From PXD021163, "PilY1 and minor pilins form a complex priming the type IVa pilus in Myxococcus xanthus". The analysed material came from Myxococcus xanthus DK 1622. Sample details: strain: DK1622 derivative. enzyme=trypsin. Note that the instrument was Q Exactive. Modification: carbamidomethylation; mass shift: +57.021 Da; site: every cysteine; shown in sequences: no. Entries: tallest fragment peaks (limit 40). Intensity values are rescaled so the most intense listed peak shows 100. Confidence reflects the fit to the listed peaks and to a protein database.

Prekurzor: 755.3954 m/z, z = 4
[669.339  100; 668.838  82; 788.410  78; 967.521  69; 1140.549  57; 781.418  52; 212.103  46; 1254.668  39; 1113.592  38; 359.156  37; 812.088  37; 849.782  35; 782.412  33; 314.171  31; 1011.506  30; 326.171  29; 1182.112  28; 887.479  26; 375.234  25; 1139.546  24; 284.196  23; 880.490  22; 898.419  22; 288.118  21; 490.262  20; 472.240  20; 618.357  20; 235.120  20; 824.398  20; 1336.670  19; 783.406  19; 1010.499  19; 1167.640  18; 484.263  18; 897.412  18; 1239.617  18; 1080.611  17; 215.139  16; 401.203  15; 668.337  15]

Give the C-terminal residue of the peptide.
R, arginine.

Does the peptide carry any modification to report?
No, none.

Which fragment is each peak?
375.234 y3; 490.262 y4; 618.357 y5; 781.418 y6; 880.490 y7; 967.521 y8; 484.263 y8^2; 1080.611 y9; 1167.640 y10; 1182.112 y20^2; 788.410 y20^3; 812.088 y21^3; 849.782 y22^3; 887.479 y23^3; 359.156 b4; 472.240 b5; 1254.668 b12; 212.103 b3-18; 235.120 int(PH); 288.118 int(SAE); 314.171 int(AEL); 401.203 int(SAEL)

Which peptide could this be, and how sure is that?
ASAELLAPHVQHYTFVSSISVYKDLSR
Match confidence: 99%

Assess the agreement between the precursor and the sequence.
The computed m/z is 755.3975; the error is therefore -2.8 ppm.